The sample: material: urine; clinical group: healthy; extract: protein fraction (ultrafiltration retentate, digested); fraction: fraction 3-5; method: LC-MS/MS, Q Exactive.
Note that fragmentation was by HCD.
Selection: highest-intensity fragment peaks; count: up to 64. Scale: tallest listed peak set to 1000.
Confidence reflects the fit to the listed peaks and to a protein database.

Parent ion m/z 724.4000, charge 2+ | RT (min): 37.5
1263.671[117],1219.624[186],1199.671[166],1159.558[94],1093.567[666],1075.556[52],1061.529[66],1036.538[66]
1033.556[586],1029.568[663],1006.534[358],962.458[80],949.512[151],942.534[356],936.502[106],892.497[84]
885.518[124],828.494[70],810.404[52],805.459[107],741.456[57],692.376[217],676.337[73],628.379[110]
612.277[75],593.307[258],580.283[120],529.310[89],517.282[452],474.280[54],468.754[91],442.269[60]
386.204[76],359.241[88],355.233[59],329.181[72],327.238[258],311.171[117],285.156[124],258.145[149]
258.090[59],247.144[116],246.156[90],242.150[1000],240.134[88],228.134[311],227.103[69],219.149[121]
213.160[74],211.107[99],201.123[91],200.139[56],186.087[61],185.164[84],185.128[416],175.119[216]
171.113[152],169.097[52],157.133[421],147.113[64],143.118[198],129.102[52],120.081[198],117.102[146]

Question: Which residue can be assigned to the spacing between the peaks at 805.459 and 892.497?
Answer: It works out to 87.038, which fits serine (S) (residue mass 87.032).

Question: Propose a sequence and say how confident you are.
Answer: ALGLSGGSLVSM[Oxidation]LAR
How sure: firm

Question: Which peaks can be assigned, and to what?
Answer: 143.118 int(LG-28), 157.133 a2, 171.113 int(LG), 175.119 y1, 185.128 b2, 185.164 int(LV-28), 201.123 int(LS), 213.160 int(LV), 240.134 int(GLS-18), 242.150 b3, 246.156 y2, 258.145 int(GLS), 327.238 a4, 355.233 b4, 359.241 y3, 442.269 b5, 529.310 y5-64, 593.307 y5, 628.379 y6-64, 692.376 y6, 741.456 y7-64, 805.459 y7, 828.494 y8-64, 885.518 y9-64, 892.497 y8, 942.534 y10-64, 949.512 y9, 1006.534 y10, 1029.568 y11-64, 1075.556 y11-18, 1093.567 y11, 1199.671 y13-64, 1263.671 y13